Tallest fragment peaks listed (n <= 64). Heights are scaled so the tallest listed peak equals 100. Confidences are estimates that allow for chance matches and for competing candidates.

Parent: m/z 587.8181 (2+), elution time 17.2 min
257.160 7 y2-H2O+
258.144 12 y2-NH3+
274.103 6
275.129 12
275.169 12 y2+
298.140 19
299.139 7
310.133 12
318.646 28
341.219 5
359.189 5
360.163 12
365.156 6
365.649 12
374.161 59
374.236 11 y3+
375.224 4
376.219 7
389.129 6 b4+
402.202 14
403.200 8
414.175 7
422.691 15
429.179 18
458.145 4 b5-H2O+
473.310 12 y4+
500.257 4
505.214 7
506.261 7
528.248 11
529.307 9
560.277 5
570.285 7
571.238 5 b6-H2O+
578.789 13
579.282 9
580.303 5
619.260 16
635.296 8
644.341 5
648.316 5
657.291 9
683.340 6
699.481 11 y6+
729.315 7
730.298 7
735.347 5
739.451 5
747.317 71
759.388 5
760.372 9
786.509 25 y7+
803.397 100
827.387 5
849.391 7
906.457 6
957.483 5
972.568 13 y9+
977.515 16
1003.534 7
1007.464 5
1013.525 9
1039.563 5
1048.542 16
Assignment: DSGESIIVVQK
Estimated probability: 0.90
Modified residues: none
Molecular formula: C50H87N13O19
Precursor mass error: -2.1 ppm
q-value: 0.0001
Measured neutral mass: 1173.622 Da
Likely co-fragmented peptide: HHETNQPIPAEMVEK, 3+, precursor 587.29. Ions: y3+ 375.22, b4+ 505.21, y4+ 506.26, b5+ 619.26, b6+ 747.32, y7+ 803.40, y9+ 1013.53

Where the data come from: Peptides were generated by digestion with trypsin. Tandem mass spectra were obtained on Orbitrap Exploris 480 by means of HCD fragmentation.